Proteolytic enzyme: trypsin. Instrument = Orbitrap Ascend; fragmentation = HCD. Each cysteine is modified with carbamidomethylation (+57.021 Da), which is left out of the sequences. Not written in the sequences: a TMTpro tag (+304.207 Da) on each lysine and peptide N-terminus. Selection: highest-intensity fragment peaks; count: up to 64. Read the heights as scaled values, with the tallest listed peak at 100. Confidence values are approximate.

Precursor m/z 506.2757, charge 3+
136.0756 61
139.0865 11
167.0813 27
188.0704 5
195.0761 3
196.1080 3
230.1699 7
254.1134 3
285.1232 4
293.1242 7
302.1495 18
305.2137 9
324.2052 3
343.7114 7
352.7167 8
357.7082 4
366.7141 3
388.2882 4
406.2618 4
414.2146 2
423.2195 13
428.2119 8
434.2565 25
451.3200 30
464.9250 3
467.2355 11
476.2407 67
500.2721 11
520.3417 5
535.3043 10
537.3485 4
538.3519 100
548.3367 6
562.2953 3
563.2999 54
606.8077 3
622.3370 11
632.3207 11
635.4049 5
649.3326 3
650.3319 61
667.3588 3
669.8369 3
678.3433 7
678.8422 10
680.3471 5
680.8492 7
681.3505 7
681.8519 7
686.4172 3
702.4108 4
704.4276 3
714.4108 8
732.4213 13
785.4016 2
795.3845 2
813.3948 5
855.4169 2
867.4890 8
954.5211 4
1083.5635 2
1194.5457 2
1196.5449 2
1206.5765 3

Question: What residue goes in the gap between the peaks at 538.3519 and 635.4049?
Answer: The separation is 97.0530, consistent with proline (P) at residue mass 97.0528.

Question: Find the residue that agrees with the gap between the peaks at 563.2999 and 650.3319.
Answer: The gap is 87.0320, which matches serine (S), residue mass 87.0320.

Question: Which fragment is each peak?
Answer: 451.32: y(1) +K | 538.35: y(2) +S | 635.40: y(3) +P | 704.43: y(4) +S[Dehydrated] | 352.72: y(4)++ | 867.49: y(5) +Y | 954.52: y(6) +S | 1083.56: y(7) +E | 434.26: b(1) +E | 563.30: b(2) +E | 650.33: b(3) +S | 813.39: b(4) +Y | 520.34: y(2)-H2O | 686.42: y(4)-H2O | 343.71: y(4)-H2O++ | 632.32: b(3)-H2O | 795.38: b(4)-H2O | 406.26: a(1) | 535.30: a(2) | 622.34: a(3) | 785.40: a(4) | 500.27: precursor-H2O+++ | 139.09: int(S[Dehydrated]P-CO) | 167.08: int(S[Dehydrated]P) | 254.11: int(S[Dehydrated]PS) | 136.08: Imm-Y | 305.21: tag ion

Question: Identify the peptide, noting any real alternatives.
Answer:
1. EESYS[Dehydrated]PSK [0.90]

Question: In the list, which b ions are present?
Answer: b1, b2, b3 and b4.

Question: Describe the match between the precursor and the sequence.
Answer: The deviation from the calculated m/z of 506.2761 is -0.9 ppm.

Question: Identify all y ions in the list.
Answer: y1, y2, y3, y4, y5, y6 and y7.

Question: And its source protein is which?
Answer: Remodeling and spacing factor 1 (RSF1, Q96T23), residues 469 to 476.